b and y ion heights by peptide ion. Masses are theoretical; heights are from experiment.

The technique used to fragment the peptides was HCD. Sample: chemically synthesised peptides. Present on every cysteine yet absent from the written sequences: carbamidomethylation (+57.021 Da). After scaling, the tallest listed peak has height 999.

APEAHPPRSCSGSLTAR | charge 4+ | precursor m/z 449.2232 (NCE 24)
169.097(34) b2
175.119(31) y1
230.648(15) y4^2+
246.156(32) y2
253.622(32) b5^2+
298.140(17) b3
347.204(190) y3
416.524(26) b12^3+
430.219(293) y12^3+
445.535(32) b13^3+
460.288(56) y4
475.905(33) y13^3+
542.599(249) y15^3+
547.320(32) y5
574.950(999) y16^3+
595.772(17) b11^2+
596.299(68) y11^2+
603.289(26) b6
604.341(17) y6
644.825(333) y12^2+
667.799(148) b13^2+
713.354(41) y13^2+
724.341(21) b14^2+
813.394(16) y15^2+

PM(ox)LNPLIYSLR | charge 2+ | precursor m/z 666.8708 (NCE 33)
175.119(999) y1
245.095(274) b2
358.180(80) b3
472.222(98) b4
488.285(77) y8^2+
538.298(130) y4
651.382(36) y5
861.519(297) y7
975.562(157) y8
1088.646(176) y9
1158.623(235) b10

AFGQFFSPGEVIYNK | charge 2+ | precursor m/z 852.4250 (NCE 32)
147.113(104) y1
219.113(616) b2
261.156(296) y2
276.134(166) b3
404.193(207) b4
424.219(494) y3
460.248(55) y8^2+
537.303(374) y4
551.261(128) b5
636.372(162) y5
698.330(33) b6
765.414(48) y6
785.362(29) b7
822.436(90) y7
919.488(999) y8
1006.520(713) y9
1068.479(30) b10
1153.589(507) y10
1167.547(17) b11
1300.657(355) y11
1485.737(64) y13

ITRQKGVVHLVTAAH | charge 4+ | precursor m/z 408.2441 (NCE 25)
156.077(463) y1
186.124(3) b3^2+
200.103(8) y4^2+
215.139(59) b2
227.114(91) y2
249.637(22) y5^2+
250.153(3) b4^2+
298.151(54) y3
306.179(56) y6^2+
314.200(47) b5^2+
340.542(220) b9^3+
342.711(19) b6^2+
371.240(28) b3
374.709(76) y7^2+
377.893(12) y11^3+
378.237(174) b10^3+
392.245(11) b7^2+
399.199(479) y4
411.259(94) b11^3+
424.243(46) y8^2+
441.780(49) b8^2+
444.942(41) b12^3+
468.621(32) b13^3+
472.613(89) y13^3+
473.777(18) y9^2+
492.300(19) b14^3+
498.267(271) y5
502.288(159) y10^2+
506.295(801) y14^3+
510.309(999) b9^2+
566.335(7) y11^2+
566.851(178) b10^2+
611.351(58) y6
616.385(23) b11^2+
627.394(10) b5
666.909(20) b12^2+
702.428(53) b13^2+
748.410(11) y7
882.552(7) b8

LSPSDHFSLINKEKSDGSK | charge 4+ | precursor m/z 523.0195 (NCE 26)
147.113(37) y1
201.123(161) b2
291.166(24) y3
375.685(3) y7^2+
392.685(4) b7^2+
439.733(5) y8^2+
484.928(13) y13^3+
490.253(7) b13^3+
493.225(4) y5
496.754(12) y9^2+
530.614(12) y14^3+
553.296(32) y10^2+
568.957(12) y15^3+
597.967(49) y16^3+
609.838(11) y11^2+
619.311(8) b17^3+
621.320(12) y6
630.318(999) y17^3+
653.354(50) y12^2+
659.329(220) y18^3+
670.354(8) b12^2+
726.888(20) y13^2+
750.363(12) y7
784.362(5) b7
795.418(10) y14^2+
852.931(7) y15^2+
896.447(15) y16^2+
992.501(7) y9